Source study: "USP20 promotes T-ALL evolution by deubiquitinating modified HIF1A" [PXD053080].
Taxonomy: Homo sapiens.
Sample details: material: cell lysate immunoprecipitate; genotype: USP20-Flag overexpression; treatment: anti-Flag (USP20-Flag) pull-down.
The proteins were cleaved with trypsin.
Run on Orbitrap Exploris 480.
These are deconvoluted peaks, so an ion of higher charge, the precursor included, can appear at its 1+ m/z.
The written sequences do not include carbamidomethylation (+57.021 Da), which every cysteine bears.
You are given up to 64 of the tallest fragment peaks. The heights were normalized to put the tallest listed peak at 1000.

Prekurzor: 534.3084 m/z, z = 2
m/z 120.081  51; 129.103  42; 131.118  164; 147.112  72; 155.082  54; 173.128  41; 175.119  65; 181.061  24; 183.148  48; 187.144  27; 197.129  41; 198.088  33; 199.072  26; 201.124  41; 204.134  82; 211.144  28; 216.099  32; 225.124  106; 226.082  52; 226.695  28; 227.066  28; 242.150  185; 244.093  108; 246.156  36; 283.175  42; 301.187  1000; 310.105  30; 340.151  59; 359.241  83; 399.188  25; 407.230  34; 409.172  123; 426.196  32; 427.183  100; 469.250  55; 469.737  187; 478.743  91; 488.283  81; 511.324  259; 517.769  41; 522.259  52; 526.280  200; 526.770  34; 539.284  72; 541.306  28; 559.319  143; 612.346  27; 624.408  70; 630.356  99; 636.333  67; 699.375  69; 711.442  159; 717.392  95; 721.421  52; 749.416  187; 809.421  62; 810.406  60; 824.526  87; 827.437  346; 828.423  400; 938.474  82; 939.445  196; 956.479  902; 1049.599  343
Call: QDLSLPIPGK
P(correct): 99%
Next best: none
Mods: none
Chemical formula: C48H82N12O15
Share of listed intensity explained: 34%
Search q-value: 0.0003
Observed mass: 1066.602 Da
Residues whose order the peaks leave open: Q1-D2, P6-I7
Peak identities:
y1 147.112
y2 204.134
y3 301.187
y5 511.324
y6 624.408
y7 711.442
y8 824.526
b2 244.093
y1-H2O 129.103
y3-H2O 283.175
b2-H2O 226.082
b2-NH3 227.066
b3-NH3 340.151
b4-H2O 426.196
b4-NH3 427.183
b5-H2O 539.284
b6-H2O 636.333
b7-H2O 749.416
a2 216.099